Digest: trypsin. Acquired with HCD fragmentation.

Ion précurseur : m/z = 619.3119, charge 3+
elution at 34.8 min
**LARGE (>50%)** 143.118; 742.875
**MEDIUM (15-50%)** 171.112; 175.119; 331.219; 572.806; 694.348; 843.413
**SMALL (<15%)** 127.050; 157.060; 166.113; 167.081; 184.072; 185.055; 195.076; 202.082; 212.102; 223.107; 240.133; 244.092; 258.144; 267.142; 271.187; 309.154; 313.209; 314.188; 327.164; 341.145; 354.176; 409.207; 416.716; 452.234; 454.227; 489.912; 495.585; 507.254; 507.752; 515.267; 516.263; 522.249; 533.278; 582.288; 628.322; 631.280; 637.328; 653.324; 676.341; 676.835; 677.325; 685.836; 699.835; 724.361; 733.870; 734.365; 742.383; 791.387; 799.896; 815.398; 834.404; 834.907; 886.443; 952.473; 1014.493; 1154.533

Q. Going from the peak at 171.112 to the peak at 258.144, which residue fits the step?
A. Observed 87.032, residue mass 87.032, matched to serine (S).

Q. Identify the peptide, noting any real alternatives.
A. GLSNPNELQAAIDSN(deam)RR
Certainty: confident

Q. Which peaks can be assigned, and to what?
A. 175.119 (y1 +R) | 331.219 (y2 +R) | 166.113 (y2^2+) | 533.278 (y4 +SN(deam)) | 267.142 (y4^2+) | 416.716 (y7^2+ +AID) | 452.234 (y8^2+ +A) | 516.263 (y9^2+ +Q) | 572.806 (y10^2+ +L) | 637.328 (y11^2+ +E) | 694.348 (y12^2+ +N) | 742.875 (y13^2+ +P) | 799.896 (y14^2+ +N) | 843.413 (y15^2+ +S) | 171.112 (b2 +GL) | 258.144 (b3 +S) | 313.209 (y2-H2O) | 515.267 (y4-H2O) | 631.280 (y5-NH3) | 815.398 (y7-NH3) | 886.443 (y8-NH3) | 1014.493 (y9-NH3) | 507.254 (y9-H2O^2+) | 507.752 (y9-NH3^2+) | 628.322 (y11-H2O^2+) | 685.836 (y12-NH3^2+) | 733.870 (y13-H2O^2+) | 734.365 (y13-NH3^2+) | 791.387 (y14-NH3^2+) | 834.404 (y15-H2O^2+) | 240.133 (b3-H2O) | 354.176 (b4-H2O) | 143.118 (a2) | 184.072 (int SN-H2O) | 202.082 (int SN) | 212.102 (int NP) | 244.092 (int NE) | 341.145 (int PNE) | 454.227 (int PNEL) | 582.288 (int PNELQ) | 653.324 (int PNELQA) | 834.907 (y15-H2O^2+ isotope)

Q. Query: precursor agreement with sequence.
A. Calculation gives m/z 619.3134, hence an error of -2.4 ppm.